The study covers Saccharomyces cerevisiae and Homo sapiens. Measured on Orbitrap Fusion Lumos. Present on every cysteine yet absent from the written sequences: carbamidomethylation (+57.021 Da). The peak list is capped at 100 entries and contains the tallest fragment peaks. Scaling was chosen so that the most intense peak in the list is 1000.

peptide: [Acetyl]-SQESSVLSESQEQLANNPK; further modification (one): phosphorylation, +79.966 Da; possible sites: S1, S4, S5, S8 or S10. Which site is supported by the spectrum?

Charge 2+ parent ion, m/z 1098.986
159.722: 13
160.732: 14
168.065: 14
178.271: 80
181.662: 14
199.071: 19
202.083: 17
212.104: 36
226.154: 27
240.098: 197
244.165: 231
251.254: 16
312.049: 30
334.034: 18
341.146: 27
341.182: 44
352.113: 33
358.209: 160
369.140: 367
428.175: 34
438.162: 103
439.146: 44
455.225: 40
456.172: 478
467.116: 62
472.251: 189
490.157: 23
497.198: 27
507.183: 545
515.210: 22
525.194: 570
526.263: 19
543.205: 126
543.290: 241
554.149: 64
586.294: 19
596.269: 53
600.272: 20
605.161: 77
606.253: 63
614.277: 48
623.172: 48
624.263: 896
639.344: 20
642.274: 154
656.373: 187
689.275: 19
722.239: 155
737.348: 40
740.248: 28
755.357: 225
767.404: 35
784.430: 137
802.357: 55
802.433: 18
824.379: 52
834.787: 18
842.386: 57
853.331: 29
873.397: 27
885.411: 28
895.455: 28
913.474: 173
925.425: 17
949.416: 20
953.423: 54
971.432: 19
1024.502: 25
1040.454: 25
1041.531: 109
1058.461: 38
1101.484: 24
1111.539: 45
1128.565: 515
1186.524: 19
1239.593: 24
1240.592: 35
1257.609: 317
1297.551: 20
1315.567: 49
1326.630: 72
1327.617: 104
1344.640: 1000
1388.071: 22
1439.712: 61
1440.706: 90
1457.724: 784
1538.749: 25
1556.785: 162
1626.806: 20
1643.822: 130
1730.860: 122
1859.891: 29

The site is S1: [Acetyl]-S[Phospho]QESSVLSESQEQLANNPK. Fits S1, not S4: b3 at 467.116, y16 at 1730.860 and y17 at 1859.891. The ions b4 at 554.149, y15 at 1643.822 and y16 at 1730.860 fit S1 and not S5. The ion evidence from y12 at 1344.640, y13 at 1457.724 and y14 at 1556.785 matches a modified S1 and not a modification on S8.

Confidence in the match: near certain, 99%
Fragment ions: 1344.640 -> y12; 1457.724 -> y13; 1128.565 -> y10; 456.172 -> b4-H3PO4; 369.140 -> b3-H3PO4; 1257.609 -> y11; 543.290 -> y5; 244.165 -> y2; 755.357 -> b7-H3PO4; 240.098 -> b2-H3PO4; 472.251 -> y4; 656.373 -> y6; 913.474 -> y8; 1556.785 -> y14; 358.209 -> y3; 722.239 -> b6-H2O; 642.274 -> b6-H3PO4; 784.430 -> y7; 1643.822 -> y15; 543.205 -> b5-H3PO4; 1730.860 -> y16; 1041.531 -> y9; 1327.617 -> y12-NH3; 1440.706 -> y13-NH3; 1326.630 -> y12-H2O; 554.149 -> b4; 467.116 -> b3; 1439.712 -> y13-H2O; 842.386 -> b8-H3PO4; 1315.567 -> b12-H3PO4; 623.172 -> b5-H2O; 1111.539 -> y10-NH3; 341.182 -> y3-NH3; 455.225 -> y4-NH3; 1058.461 -> b10-H3PO4; 212.104 -> int(NP); 767.404 -> y7-NH3; 1240.592 -> y11-NH3; 853.331 -> b7; 1859.891 -> y17; 740.248 -> b6; 895.455 -> y8-H2O; 226.154 -> y2-H2O; 1024.502 -> y9-NH3; 1239.593 -> y11-H2O; 639.344 -> y6-NH3; 1626.806 -> y15-NH3; 526.263 -> y5-NH3; 1186.524 -> b11-H3PO4; 971.432 -> b9-H3PO4